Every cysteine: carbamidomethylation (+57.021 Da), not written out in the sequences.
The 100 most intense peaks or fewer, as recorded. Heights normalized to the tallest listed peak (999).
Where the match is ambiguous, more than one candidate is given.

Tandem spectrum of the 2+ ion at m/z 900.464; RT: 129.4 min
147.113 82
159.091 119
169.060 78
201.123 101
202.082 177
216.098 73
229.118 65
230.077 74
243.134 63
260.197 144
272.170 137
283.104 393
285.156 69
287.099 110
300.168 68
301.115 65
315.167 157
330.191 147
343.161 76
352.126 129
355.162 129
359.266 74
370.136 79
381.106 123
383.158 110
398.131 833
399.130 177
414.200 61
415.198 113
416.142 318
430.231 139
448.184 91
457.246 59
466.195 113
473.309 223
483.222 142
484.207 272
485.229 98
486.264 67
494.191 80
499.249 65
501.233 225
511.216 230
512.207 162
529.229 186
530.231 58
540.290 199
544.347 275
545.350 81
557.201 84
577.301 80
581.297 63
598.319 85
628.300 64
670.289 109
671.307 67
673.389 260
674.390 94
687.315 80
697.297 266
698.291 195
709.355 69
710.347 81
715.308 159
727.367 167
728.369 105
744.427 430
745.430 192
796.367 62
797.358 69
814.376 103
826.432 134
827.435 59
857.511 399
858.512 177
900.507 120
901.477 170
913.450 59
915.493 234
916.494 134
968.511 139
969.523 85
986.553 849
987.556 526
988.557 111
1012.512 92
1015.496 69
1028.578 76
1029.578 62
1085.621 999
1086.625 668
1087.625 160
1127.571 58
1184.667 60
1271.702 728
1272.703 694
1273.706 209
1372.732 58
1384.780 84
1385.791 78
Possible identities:
1) EGNDLWVELAEANVLK, secure, 99%
PTMs: none; Elemental formula: C80H126N20O27; Monoisotopic mass: 1798.9101 Da; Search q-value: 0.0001; From protein: ATP synthase subunit beta (atpD, P9WPU5); Protein positions: 207-222; Organism: Mycobacterium tuberculosis; Order taken from the database: E1-N3
Fragment ions:
147.113	y(1)
260.197	y(2)
359.266	y(3)
473.309	y(4)
544.347	y(5)
673.389	y(6)
744.427	y(7)
857.511	y(8)
986.553	y(9)
1085.621	y(10)
1271.702	y(11)
1384.780	y(12)
301.115	b(3)
416.142	b(4)
529.229	b(5)
715.308	b(6)
814.376	b(7)
169.060	b(2)-H2O
283.104	b(3)-H2O
398.131	b(4)-H2O
511.216	b(5)-H2O
697.297	b(6)-H2O
796.367	b(7)-H2O
501.233	a(5)
687.315	a(6)
201.123	int. DL-CO
229.118	int. DL
230.077	int. ND
243.134	int. EL
285.156	int. ANV
287.099	int. GND
343.161	int. NDL
414.200	int. EANV
415.198	int. DLW
159.091	immonium W
530.231	b(5) 13C
545.350	y(5) 13C
674.390	y(6) 13C
745.430	y(7) 13C
858.512	y(8) 13C
987.556	y(9) 13C
988.557	y(9) 13C2
1086.625	y(10) 13C
1087.625	y(10) 13C2
1272.703	y(11) 13C
1273.706	y(11) 13C2
1385.791	y(12) 13C
Probable second peptide in the scan: SNLIGMGVIPLQFPEGK (2+), giving b(2) 202.082, b(3) 315.167, y(4) 430.231, y(5) 577.301, y(8) 915.493, y(9) 1028.578, y(11) 1184.667, y(13) 1372.732

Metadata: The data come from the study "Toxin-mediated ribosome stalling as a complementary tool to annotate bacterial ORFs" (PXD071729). Species of origin: Mycobacterium tuberculosis H37Rv. Enzyme used for proteolysis: trypsin. Mass spectrometer: Orbitrap Eclipse.